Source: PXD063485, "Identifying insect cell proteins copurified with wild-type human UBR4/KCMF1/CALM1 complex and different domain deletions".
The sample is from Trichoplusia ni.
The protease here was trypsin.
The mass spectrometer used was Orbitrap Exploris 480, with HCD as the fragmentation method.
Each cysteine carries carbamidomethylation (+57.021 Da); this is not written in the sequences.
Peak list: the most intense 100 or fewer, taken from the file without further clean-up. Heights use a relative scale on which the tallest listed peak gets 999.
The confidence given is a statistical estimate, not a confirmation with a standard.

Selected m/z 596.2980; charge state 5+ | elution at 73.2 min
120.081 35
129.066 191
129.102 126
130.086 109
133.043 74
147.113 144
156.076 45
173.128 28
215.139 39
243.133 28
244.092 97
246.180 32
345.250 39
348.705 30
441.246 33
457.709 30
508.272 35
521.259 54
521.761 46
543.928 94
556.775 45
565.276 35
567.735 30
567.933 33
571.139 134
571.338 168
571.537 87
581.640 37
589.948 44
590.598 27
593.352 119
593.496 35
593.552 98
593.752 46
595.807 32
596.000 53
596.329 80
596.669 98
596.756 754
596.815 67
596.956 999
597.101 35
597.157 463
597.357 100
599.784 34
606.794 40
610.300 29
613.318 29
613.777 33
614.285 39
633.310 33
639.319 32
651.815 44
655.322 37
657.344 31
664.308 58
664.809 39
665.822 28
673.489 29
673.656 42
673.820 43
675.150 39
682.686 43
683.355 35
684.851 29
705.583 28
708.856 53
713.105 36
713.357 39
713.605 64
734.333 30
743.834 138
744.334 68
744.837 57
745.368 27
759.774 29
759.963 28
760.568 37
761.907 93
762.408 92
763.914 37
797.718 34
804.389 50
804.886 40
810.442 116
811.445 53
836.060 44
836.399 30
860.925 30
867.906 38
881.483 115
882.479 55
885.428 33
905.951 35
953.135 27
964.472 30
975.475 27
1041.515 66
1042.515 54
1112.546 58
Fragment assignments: b2 at 129.066, y1-H2O at 129.102, y1-NH3 at 130.086, immonium C(cam) at 133.043, y1 at 147.113, y3++ at 173.128, b3 at 244.092, y2 at 246.180, y3 at 345.250, y6++ at 348.705, y9++ at 441.246, b9-H2O++ at 457.709, y15+++ at 508.272, y10++ at 521.259, y10++ iso1 at 521.761, y11++ at 556.775, y12++ at 613.318, y20+++ at 682.686, y15++ at 761.907, y15++ iso1 at 762.408, y8 at 810.442, y8 iso1 at 811.445, b17-H2O++ at 867.906, y9 at 881.483, y9 iso1 at 882.479, y10 at 1041.515, y10 iso1 at 1042.515, y11 at 1112.546
Call: GADVNRM(ox)TALGDHTPLSLACAGGHVDVVK (90%)
Modifications: oxidation on M7 | Calculated monoisotopic mass: 2976.4546 Da | Precursor error: -0.3 ppm | Explained intensity: 26% | Bonds covered: 13 of 28 | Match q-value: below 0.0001 | Organism: Trichoplusia ni | Precursor neutral mass: 2976.454 Da